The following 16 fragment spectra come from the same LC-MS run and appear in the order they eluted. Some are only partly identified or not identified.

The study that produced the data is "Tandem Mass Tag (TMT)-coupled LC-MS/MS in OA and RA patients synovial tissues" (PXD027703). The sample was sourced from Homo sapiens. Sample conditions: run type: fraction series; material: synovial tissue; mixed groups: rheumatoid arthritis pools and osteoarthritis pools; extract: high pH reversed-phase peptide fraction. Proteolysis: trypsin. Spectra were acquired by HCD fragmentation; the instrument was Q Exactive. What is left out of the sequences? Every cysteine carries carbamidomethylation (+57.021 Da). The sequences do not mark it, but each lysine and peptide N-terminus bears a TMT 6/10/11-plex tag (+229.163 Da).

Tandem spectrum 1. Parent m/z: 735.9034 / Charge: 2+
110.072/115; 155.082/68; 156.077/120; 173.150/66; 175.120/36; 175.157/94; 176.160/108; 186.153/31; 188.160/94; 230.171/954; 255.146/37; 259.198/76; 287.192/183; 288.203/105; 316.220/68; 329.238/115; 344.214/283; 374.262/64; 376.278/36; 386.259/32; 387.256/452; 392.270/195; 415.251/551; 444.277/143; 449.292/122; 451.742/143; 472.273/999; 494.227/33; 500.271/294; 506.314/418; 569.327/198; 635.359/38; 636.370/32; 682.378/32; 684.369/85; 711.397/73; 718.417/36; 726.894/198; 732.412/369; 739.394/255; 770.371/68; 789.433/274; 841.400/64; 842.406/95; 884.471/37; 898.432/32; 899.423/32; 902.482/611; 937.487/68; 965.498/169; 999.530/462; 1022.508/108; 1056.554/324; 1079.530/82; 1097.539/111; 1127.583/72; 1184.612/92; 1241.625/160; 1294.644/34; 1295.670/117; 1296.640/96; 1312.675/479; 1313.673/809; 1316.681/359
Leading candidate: not identified
Observed mass: 1469.792 Da

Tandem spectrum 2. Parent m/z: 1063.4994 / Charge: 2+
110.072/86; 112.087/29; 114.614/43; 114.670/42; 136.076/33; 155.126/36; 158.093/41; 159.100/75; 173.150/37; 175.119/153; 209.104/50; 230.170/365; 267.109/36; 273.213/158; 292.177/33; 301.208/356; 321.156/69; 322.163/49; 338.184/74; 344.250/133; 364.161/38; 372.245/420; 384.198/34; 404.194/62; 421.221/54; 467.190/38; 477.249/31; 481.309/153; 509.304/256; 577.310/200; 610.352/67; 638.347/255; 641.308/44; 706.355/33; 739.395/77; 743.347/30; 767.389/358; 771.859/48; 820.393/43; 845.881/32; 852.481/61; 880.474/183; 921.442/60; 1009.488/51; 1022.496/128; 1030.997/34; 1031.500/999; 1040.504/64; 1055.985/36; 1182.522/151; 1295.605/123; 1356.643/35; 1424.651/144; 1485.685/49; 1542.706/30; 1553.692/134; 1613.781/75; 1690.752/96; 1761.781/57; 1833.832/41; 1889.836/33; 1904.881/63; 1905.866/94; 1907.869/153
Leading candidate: AAHEEICTTNEGVM[Oxidation]YR
Conf.: 0.99
Close rivals: none
Intensity explained: 85%; Observed mass: 2124.984 Da; Order not fixed by the main ion series: T8-N10, V13-M14
Fragment assignments:
immonium H: 110.072
immonium R-NH3: 112.087
immonium Y: 136.076
y(1)-NH3: 158.093
y(1): 175.119
internal AH: 209.104
intact tag: 230.170
internal HE: 267.109
a(1): 273.213
b(1): 301.208
y(2)-NH3: 321.156
y(2): 338.184
a(2): 344.250
b(2): 372.245
y(3)-CH4SO: 421.221
internal AHEE: 467.190
a(3): 481.309
b(3): 509.304
y(5)-CH4SO: 577.310
a(4): 610.352
b(4): 638.347
y(5): 641.308
y(6)-CH4SO: 706.355
a(5): 739.395
b(11) 2+: 743.347
b(5): 767.389
b(12) 2+: 771.859
y(7)-CH4SO: 820.393
a(6): 852.481
b(6): 880.474
y(8)-CH4SO: 921.442
b(7)-H2O: 1022.496
p-CH4SO 2+: 1031.500
b(7): 1040.504
y(10)-CH4SO: 1182.522
y(11)-CH4SO: 1295.605
b(10): 1356.643
y(12)-CH4SO: 1424.651
b(11): 1485.685
b(12): 1542.706
y(13)-CH4SO: 1553.692
y(14)-CH4SO: 1690.752
y(15)-CH4SO: 1761.781

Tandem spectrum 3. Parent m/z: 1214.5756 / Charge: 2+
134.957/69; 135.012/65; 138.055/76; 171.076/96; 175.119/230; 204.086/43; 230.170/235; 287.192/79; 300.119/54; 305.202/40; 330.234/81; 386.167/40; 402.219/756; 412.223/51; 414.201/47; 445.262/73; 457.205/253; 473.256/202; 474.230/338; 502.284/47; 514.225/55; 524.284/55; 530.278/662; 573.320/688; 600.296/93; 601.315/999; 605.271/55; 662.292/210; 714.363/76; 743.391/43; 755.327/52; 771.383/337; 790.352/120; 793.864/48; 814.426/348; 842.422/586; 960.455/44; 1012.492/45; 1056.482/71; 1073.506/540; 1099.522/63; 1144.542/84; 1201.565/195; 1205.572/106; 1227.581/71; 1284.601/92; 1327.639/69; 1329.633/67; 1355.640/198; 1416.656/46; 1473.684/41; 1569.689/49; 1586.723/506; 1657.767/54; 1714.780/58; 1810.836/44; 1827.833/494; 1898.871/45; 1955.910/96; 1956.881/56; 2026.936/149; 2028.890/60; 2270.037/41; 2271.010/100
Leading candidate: GDAGAP[Oxidation]GAP[Oxidation]GSQGAP[Oxidation]GLQGMP[Oxidation]GER
Conf.: 0.75
Close rivals: none
Observed mass: 2427.137 Da
Fragment assignments:
internal P[Oxidation]G: 171.076
y(1): 175.119
intact tag: 230.170
b(1): 287.192
internal P[Oxidation]GE: 300.119
internal P[Oxidation]GSQ: 386.167
b(2): 402.219
internal P[Oxidation]GLQ: 412.223
a(3): 445.262
y(4)-NH3: 457.205
b(3): 473.256
y(4): 474.230
a(4): 502.284
internal P[Oxidation]GSQGA: 514.225
b(4): 530.278
a(5): 573.320
b(5): 601.315
y(5): 605.271
y(6): 662.292
b(6): 714.363
a(7): 743.391
b(7): 771.383
y(7): 790.352
y(16) 2+: 793.864
a(8): 814.426
b(8): 842.422
y(9): 960.455
b(10): 1012.492
y(10)-NH3: 1056.482
y(10): 1073.506
b(11): 1099.522
y(11): 1144.542
y(12): 1201.565
p-H2O 2+: 1205.572
b(12): 1227.581
b(13): 1284.601
a(14): 1327.639
y(13): 1329.633
b(14): 1355.640
y(14): 1416.656
y(15): 1473.684
y(16)-NH3: 1569.689
y(16): 1586.723
y(17): 1657.767
y(18): 1714.780
y(19): 1827.833
y(20): 1898.871
y(22): 2026.936

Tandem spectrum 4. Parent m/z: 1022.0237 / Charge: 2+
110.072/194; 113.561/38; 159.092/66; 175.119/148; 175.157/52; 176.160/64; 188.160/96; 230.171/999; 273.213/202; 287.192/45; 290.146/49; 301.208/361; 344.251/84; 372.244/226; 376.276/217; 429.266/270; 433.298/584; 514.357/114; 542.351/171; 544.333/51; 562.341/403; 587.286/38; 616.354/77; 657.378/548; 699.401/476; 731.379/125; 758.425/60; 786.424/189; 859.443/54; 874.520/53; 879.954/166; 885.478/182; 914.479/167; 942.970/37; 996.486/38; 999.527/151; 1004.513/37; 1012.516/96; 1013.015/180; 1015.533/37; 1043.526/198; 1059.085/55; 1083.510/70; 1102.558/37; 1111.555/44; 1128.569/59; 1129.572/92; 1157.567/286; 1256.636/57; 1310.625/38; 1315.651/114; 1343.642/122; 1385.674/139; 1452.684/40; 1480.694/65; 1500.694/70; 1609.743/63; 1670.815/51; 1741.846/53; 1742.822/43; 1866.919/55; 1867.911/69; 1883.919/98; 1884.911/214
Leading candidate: AAGIDEQENWHEGK isolated at M+1
Conf.: 0.99
Close rivals: none
Intensity explained: 80%; Observed mass: 2042.033 Da (M+1 peak); Order not fixed by the main ion series: none
Fragment assignments:
immonium H: 110.072
immonium W: 159.092
intact tag: 230.171
a(1): 273.213
b(1): 301.208
a(2): 344.251
b(2): 372.244
y(1): 376.276
b(3): 429.266
y(2): 433.298
a(4): 514.357
b(4): 542.351
y(3)-H2O: 544.333
y(3): 562.341
b(5): 657.378
y(4): 699.401
a(6): 758.425
b(6): 786.424
y(5): 885.478
b(7): 914.479
y(6): 999.527
p-H2O 2+: 1012.516
p-NH3 2+: 1013.015
a(8): 1015.533
b(8): 1043.526
y(7)-NH3: 1111.555
y(7): 1128.569
a(9): 1129.572
b(9): 1157.567
y(8): 1256.636
a(10): 1315.651
b(10): 1343.642
y(9): 1385.674
b(11): 1480.694
y(10): 1500.694
b(12): 1609.743
y(12): 1670.815
y(13): 1741.846

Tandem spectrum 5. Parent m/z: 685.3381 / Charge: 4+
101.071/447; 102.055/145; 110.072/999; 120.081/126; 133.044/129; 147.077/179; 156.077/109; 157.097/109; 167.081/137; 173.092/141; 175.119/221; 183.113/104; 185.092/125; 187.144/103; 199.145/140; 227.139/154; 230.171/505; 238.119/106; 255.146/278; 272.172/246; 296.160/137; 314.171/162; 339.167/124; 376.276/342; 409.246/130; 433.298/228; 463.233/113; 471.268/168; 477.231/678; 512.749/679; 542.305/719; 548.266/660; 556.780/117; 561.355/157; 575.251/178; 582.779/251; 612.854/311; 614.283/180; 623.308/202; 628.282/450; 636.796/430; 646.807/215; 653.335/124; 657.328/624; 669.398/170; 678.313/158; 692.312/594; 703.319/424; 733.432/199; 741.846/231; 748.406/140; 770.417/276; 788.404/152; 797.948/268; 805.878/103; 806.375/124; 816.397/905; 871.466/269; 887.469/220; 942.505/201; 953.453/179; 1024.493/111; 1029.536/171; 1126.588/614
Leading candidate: DDDGALHAACQVQPSATLDAAQPR isolated at M+2
Conf.: 0.99
Close rivals: none
Intensity explained: 68%; Observed mass: 2737.323 Da (M+2 peak); Order not fixed by the main ion series: D1-D3, G4-A5, A21-Q22
Fragment assignments:
immonium Q: 101.071
immonium H: 110.072
immonium C(cam): 133.044
internal PS-CO: 157.097
internal PS-H2O: 167.081
internal AT: 173.092
y(1): 175.119
internal PS: 185.092
intact tag: 230.171
y(2)-NH3: 255.146
y(2): 272.172
y(4): 471.268
b(7) 2+: 477.231
b(8) 2+: 512.749
y(5): 542.305
b(9) 2+: 548.266
b(3): 575.251
b(10) 2+: 628.282
y(6): 657.328
b(11) 2+: 692.312
b(5): 703.319
b(12) 2+: 741.846
y(7): 770.417
a(6): 788.404
b(13) 2+: 805.878
b(13) 2+ isotope: 806.375
b(6): 816.397
y(8): 871.466
y(9): 942.505
b(7): 953.453
b(8): 1024.493
y(10): 1029.536
y(11): 1126.588

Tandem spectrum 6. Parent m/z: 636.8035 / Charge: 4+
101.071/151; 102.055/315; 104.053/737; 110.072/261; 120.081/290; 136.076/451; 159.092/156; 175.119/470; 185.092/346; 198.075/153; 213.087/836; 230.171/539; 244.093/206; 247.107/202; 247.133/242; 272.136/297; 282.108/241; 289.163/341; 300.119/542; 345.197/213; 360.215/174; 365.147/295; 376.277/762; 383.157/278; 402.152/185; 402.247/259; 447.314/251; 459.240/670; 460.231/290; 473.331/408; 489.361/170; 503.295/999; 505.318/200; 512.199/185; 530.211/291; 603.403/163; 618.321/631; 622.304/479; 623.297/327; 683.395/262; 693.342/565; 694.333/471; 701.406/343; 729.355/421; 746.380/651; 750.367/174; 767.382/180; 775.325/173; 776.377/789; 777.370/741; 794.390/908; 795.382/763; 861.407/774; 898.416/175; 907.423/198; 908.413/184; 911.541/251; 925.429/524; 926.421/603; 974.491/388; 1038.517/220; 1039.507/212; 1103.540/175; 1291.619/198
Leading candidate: NDYATMLPDSTEIDQDTINR isolated at M+3
Conf.: 0.90
Close rivals: none
Intensity explained: 63%; Observed mass: 2543.185 Da (M+3 peak); Order not fixed by the main ion series: N1-D2, P8-D9, S10-T11
Fragment assignments:
immonium Q: 101.071
immonium E: 102.055
immonium M: 104.053
immonium Y: 136.076
y(1): 175.119
internal PD-CO: 185.092
internal PD: 213.087
intact tag: 230.171
internal DQ: 244.093
y(2)-NH3: 272.136
internal PDS-H2O: 282.108
y(2): 289.163
internal PDS: 300.119
y(3): 402.247
b(2): 459.240
y(4): 503.295
internal PDSTE: 530.211
y(5): 618.321
b(3): 622.304
b(4): 693.342
y(6)-NH3: 729.355
y(6): 746.380
b(5)-H2O: 776.377
b(5)-NH3: 777.370
b(5): 794.390
y(7): 861.407
b(6)-H2O: 907.423
b(6): 925.429
y(8): 974.491
b(7): 1038.517
y(9): 1103.540
y(11): 1291.619

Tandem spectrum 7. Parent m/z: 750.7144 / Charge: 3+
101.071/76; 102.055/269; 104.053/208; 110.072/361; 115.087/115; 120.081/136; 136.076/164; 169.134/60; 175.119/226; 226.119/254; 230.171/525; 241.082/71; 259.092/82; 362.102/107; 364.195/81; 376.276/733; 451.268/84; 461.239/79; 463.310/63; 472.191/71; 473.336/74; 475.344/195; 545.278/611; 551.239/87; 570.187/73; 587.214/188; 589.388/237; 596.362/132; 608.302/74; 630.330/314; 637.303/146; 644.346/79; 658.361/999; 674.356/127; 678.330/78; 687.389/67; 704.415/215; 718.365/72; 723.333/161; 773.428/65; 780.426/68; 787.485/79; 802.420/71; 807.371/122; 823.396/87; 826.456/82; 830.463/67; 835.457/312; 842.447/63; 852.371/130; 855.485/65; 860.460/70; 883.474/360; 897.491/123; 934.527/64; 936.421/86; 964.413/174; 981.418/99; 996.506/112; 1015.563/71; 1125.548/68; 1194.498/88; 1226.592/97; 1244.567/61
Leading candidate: AEDLPQMDDAVMDNVK isolated at M+1
Conf.: 0.99
Close rivals: none
Intensity explained: 55%; Observed mass: 2249.121 Da (M+1 peak); Order not fixed by the main ion series: A1-D3, P5-Q6, M7-D9
Fragment assignments:
immonium Q: 101.071
immonium E: 102.055
immonium M: 104.053
internal PQ: 226.119
intact tag: 230.171
internal MDD: 362.102
y(1): 376.276
internal PQMD: 472.191
y(2): 475.344
b(3): 545.278
internal PQMDD: 587.214
y(3): 589.388
b(4): 658.361
y(4)-NH3: 687.389
y(4): 704.415
y(5): 835.457
a(6): 855.485
b(6): 883.474
y(6): 934.527
b(7)-H2O: 996.506
b(9): 1244.567

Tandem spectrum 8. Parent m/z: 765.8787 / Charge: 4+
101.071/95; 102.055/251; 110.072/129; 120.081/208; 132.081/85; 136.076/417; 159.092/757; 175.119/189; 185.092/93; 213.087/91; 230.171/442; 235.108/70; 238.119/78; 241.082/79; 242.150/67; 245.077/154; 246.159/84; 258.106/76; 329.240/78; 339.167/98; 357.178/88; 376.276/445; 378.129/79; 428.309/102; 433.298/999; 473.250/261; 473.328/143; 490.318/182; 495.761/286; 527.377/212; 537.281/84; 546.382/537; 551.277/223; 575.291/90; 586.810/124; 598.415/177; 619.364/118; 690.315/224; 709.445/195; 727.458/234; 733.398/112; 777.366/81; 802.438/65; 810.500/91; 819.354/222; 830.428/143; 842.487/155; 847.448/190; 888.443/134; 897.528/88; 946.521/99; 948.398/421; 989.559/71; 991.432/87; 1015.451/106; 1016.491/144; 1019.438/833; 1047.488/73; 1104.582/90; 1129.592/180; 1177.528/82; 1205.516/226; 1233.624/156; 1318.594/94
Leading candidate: DTEDEEAWIQETEPSATSTYLGK isolated at M+2
Conf.: 0.98
Close rivals: none
Intensity explained: 57%; Observed mass: 3059.486 Da (M+2 peak); Order not fixed by the main ion series: D1-E3, Q10-T17
Fragment assignments:
immonium Q: 101.071
immonium E: 102.055
immonium Y: 136.076
immonium W: 159.092
internal PS: 185.092
intact tag: 230.171
internal IQ: 242.150
internal ED: 245.077
internal PSAT: 357.178
y(1): 376.276
y(2): 433.298
y(3): 546.382
b(3): 575.291
b(4): 690.315
y(4): 709.445
y(12)-H2O 2+: 733.398
y(5): 810.500
b(5): 819.354
y(6): 897.528
b(6): 948.398
b(7): 1019.438
a(8): 1177.528
b(8): 1205.516
b(9): 1318.594

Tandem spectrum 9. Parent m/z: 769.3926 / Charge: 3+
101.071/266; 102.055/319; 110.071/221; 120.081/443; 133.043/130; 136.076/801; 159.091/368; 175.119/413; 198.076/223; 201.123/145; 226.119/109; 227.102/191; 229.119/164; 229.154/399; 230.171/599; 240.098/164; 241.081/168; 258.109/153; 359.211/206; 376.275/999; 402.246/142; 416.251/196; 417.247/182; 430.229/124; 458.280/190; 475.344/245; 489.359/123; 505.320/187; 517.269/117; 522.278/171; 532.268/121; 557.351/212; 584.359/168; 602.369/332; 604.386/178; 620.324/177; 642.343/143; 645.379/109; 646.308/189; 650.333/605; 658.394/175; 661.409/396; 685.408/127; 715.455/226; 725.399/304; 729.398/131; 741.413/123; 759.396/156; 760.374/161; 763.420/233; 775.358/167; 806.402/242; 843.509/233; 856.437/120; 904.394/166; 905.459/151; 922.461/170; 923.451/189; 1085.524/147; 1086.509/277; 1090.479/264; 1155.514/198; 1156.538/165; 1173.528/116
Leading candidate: VVSSLQQ[Deamidated]EIWEEEDLNR isolated at M+2
Conf.: 0.65
Close rivals: VVSSLQQEIWEEEDLNR isolated at M+3, probability 0.25
Observed mass: 2305.156 Da (M+2 peak)
Fragment assignments for the first candidate:
immonium Q: 101.071
immonium E: 102.055
immonium W: 159.091
y(1): 175.119
intact tag: 230.171
y(3): 402.246
y(4): 517.269
b(4)-H2O: 584.359
b(4): 602.369
y(5): 646.308
b(5): 715.455
y(6): 775.358
b(6): 843.509
y(7): 904.394
y(8): 1090.479

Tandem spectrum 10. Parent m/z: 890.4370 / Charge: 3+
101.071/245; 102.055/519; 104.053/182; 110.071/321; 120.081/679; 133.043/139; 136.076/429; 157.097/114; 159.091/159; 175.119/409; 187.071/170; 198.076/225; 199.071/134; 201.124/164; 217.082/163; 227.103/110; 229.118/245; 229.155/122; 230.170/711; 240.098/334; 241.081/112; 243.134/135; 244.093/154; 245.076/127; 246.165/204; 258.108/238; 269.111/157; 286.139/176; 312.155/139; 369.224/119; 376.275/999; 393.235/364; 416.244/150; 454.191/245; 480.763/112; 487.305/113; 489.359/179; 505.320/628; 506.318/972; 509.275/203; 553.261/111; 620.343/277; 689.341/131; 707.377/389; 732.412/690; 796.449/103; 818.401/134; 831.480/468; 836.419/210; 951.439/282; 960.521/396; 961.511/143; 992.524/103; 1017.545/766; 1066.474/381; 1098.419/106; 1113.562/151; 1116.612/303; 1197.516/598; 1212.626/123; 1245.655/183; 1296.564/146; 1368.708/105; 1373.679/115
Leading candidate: YIPEVEGVEQVMDDESDEK
Conf.: 0.99
Close rivals: none
Intensity explained: 70%; Observed mass: 2668.289 Da; Order not fixed by the main ion series: P3-E4, Q10-V11
Fragment assignments:
immonium Q: 101.071
immonium E: 102.055
immonium M: 104.053
immonium Y: 136.076
internal GV: 157.097
internal EG: 187.071
internal ES-H2O: 199.071
internal EV-CO: 201.124
internal ES: 217.082
internal PE: 227.103
internal EV: 229.118
intact tag: 230.170
internal EQ-H2O: 240.098
internal DE: 245.076
internal EQ: 258.108
internal VEG: 286.139
y(1): 376.275
b(1): 393.235
y(2)-H2O: 487.305
y(2): 505.320
b(2): 506.318
y(3): 620.343
y(4): 707.377
b(4): 732.412
y(5)-H2O: 818.401
b(5): 831.480
y(5): 836.419
y(6): 951.439
b(6): 960.521
b(7): 1017.545
y(7): 1066.474
b(8): 1116.612
y(8): 1197.516
b(9): 1245.655

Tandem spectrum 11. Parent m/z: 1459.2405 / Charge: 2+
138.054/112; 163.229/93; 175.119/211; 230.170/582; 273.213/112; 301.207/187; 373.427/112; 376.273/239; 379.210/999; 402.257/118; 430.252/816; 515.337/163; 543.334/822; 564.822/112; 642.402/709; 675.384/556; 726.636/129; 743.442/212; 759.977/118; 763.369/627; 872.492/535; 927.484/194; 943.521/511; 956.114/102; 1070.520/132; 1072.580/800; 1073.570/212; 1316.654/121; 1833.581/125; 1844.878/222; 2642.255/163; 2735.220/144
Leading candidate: AEIVTEAEPEVDNLLVSDATPDGFR isolated at M+1
Conf.: 0.90
Close rivals: none
Intensity explained: 74%; Observed mass: 2916.466 Da (M+1 peak); Order not fixed by the main ion series: P9-D18, A19-D22, G23-F24
Fragment assignments:
y(1): 175.119
intact tag: 230.170
a(1): 273.213
b(1): 301.207
y(3): 379.210
a(2): 402.257
b(2): 430.252
a(3): 515.337
b(3): 543.334
b(4): 642.402
b(5): 743.442
y(7): 763.369
b(6): 872.492
b(7): 943.521
b(8): 1072.580
y(17): 1844.878

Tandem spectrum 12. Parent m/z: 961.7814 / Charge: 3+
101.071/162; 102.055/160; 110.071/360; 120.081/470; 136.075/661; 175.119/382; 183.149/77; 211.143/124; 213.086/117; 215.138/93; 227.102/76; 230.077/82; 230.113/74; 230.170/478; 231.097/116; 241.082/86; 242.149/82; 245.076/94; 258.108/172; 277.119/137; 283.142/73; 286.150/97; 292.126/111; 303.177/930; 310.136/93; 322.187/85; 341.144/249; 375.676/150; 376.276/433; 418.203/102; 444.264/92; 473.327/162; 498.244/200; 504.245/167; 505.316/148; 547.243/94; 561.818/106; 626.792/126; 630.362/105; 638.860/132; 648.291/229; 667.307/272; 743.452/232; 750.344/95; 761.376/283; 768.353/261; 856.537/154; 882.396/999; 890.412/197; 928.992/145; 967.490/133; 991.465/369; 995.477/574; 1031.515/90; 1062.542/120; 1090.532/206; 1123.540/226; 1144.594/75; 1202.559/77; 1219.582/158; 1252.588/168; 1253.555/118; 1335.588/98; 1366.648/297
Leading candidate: CNYTNIQETYFEVTELTEDQR isolated at M+1
Conf.: 0.99
Close rivals: none
Intensity explained: 69%; Observed mass: 2882.322 Da (M+1 peak); Order not fixed by the main ion series: C1-N2, T9-Y10
Fragment assignments:
immonium Q: 101.071
immonium E: 102.055
immonium F: 120.081
immonium Y: 136.075
y(1): 175.119
internal ET-H2O: 213.086
internal LT: 215.138
internal QE-CO: 230.113
intact tag: 230.170
internal ET: 231.097
internal IQ: 242.149
internal ED: 245.076
internal QE: 258.108
internal FE: 277.119
y(2)-NH3: 286.150
y(2): 303.177
y(3): 418.203
b(2): 504.245
y(4): 547.243
y(5): 648.291
b(3): 667.307
b(4)-H2O: 750.344
y(6): 761.376
b(4): 768.353
b(5): 882.396
y(7): 890.412
a(6): 967.490
y(8): 991.465
b(6): 995.477
y(9): 1090.532
b(7): 1123.540
y(10)-NH3: 1202.559
y(10): 1219.582
b(8): 1252.588
y(11): 1366.648

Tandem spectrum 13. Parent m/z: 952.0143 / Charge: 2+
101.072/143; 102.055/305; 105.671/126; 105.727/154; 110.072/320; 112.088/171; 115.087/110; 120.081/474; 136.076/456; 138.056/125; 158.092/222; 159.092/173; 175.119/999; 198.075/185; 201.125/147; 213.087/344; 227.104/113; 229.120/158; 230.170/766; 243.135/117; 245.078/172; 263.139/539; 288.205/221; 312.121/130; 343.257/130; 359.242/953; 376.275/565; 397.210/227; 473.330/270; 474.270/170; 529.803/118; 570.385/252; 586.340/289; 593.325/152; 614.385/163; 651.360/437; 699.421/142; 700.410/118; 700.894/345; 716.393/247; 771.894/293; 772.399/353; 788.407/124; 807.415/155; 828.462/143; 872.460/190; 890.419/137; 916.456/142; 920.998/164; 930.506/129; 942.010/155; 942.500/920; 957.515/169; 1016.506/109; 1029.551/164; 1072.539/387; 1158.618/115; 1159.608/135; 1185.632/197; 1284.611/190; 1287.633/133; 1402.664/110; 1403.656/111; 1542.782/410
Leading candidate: LRDEELAELEDALR isolated at M+2
Conf.: 0.99
Close rivals: none
Intensity explained: 49%; Observed mass: 1902.014 Da (M+2 peak); Order not fixed by the main ion series: A7-E8, L9-E10
Fragment assignments:
immonium E: 102.055
immonium R-NH3: 112.088
y(1)-NH3: 158.092
y(1): 175.119
intact tag: 230.170
y(2): 288.205
b(1): 343.257
y(3): 359.242
y(4): 474.270
b(8) 2+: 593.325
b(3): 614.385
y(6): 716.393
b(11) 2+: 771.894
b(11) 2+ isotope: 772.399
b(12) 2+: 807.415
b(5): 872.460
y(8): 916.456
p-H2O 2+: 942.010
p-NH3 2+: 942.500
y(9): 1029.551
y(10): 1158.618
b(8): 1185.632
y(11): 1287.633
y(12): 1402.664
y(12) isotope: 1403.656
b(11): 1542.782

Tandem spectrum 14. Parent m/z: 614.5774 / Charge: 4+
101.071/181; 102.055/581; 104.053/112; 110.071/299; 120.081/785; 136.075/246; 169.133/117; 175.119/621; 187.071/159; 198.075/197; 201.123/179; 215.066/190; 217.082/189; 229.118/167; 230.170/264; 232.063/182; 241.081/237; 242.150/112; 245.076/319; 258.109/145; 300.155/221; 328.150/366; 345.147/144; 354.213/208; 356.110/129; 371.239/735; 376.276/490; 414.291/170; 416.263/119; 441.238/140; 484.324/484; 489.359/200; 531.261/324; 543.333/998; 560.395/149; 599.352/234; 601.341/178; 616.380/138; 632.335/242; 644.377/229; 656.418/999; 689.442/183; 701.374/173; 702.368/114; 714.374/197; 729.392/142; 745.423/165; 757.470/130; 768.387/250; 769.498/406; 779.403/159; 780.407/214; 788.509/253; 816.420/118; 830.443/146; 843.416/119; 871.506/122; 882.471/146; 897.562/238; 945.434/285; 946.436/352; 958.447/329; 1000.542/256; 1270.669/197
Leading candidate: ALEILQEEDLIDEDDIPVR isolated at M+1
Conf.: 0.99
Close rivals: none
Intensity explained: 41%; Observed mass: 2454.280 Da (M+1 peak); Order not fixed by the main ion series: A1-L2, E7-D9, P17-V18
Fragment assignments:
immonium Q: 101.071
immonium E: 102.055
y(1): 175.119
intact tag: 230.170
y(3)-NH3: 354.213
y(3): 371.239
b(2): 414.291
y(4): 484.324
b(3): 543.333
y(5): 599.352
b(4): 656.418
y(6): 714.374
b(5): 769.498
y(7): 843.416
b(6): 897.562
y(8): 958.447
b(9): 1270.669

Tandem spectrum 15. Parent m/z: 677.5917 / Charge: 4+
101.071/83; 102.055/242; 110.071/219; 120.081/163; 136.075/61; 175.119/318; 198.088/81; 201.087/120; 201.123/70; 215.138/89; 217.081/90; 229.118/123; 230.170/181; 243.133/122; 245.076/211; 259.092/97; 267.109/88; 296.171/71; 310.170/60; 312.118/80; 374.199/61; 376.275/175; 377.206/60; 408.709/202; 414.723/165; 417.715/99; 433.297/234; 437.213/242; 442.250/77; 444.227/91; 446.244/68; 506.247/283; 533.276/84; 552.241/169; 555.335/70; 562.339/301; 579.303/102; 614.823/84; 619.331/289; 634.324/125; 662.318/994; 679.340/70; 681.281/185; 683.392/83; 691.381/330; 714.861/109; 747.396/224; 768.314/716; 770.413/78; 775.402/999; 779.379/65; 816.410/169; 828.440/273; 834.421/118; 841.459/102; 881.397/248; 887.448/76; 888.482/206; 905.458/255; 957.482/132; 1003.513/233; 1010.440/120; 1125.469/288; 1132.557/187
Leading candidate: M[Oxidation]ELQSALEEAEASLEHEEGK isolated at M+3
Conf.: 0.99
Close rivals: none
Intensity explained: 39%; Observed mass: 2706.338 Da (M+3 peak); Order not fixed by the main ion series: L7-E8, S13-L14
Fragment assignments:
immonium Q: 101.071
immonium E: 102.055
immonium H: 110.071
intact tag: 230.170
y(1): 376.275
b(1): 377.206
y(5) 2+: 414.723
y(2): 433.297
b(2)-CH4SO: 442.250
b(2): 506.247
b(3)-CH4SO: 555.335
y(3): 562.339
y(8) 2+: 579.303
y(9) 2+: 614.823
b(3): 619.331
y(10) 2+: 679.340
b(4)-CH4SO: 683.392
y(4): 691.381
y(11) 2+: 714.861
b(4): 747.396
y(12) 2+: 779.379
b(5)-H2O: 816.410
y(5): 828.440
b(5): 834.421
b(6)-CH4SO: 841.459
b(6)-H2O: 887.448
b(6): 905.458
y(6): 957.482

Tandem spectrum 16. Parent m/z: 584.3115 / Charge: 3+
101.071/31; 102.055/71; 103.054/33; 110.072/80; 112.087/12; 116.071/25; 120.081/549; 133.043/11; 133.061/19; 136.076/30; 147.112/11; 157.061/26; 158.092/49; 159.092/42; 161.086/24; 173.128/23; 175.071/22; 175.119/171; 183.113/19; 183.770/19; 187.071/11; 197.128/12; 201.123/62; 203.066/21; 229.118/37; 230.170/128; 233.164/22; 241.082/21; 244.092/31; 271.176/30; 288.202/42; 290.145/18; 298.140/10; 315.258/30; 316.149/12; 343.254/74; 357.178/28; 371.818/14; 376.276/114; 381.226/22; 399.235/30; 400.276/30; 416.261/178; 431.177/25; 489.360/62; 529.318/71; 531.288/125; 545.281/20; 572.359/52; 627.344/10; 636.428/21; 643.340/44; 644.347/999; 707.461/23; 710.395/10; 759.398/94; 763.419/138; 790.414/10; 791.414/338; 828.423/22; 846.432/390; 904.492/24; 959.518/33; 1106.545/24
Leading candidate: IGEDFISDLDQLR isolated at M+1
Conf.: 0.99
Close rivals: none
Intensity explained: 83%; Observed mass: 1749.913 Da (M+1 peak); Order not fixed by the main ion series: D8-L9
Fragment assignments:
immonium Q: 101.071
immonium E: 102.055
immonium R-NH3: 112.087
immonium F: 120.081
y(1)-NH3: 158.092
internal IS-CO: 173.128
internal SD-CO: 175.071
y(1): 175.119
internal IS-H2O: 183.113
internal GE: 187.071
internal IS: 201.123
internal SD: 203.066
internal DL: 229.118
intact tag: 230.170
internal DQ: 244.092
y(2)-NH3: 271.176
y(2): 288.202
internal ISD-H2O: 298.140
a(1): 315.258
internal ISD: 316.149
b(1): 343.254
internal LDQ: 357.178
y(3)-NH3: 399.235
b(2): 400.276
y(3): 416.261
internal SDLD: 431.177
b(3): 529.318
y(4): 531.288
y(9)-NH3 2+: 545.281
y(5)-NH3: 627.344
b(4): 644.347
y(6): 759.398
a(5): 763.419
b(5): 791.414
y(7)-H2O: 828.423
y(7): 846.432
b(6): 904.492
y(8): 959.518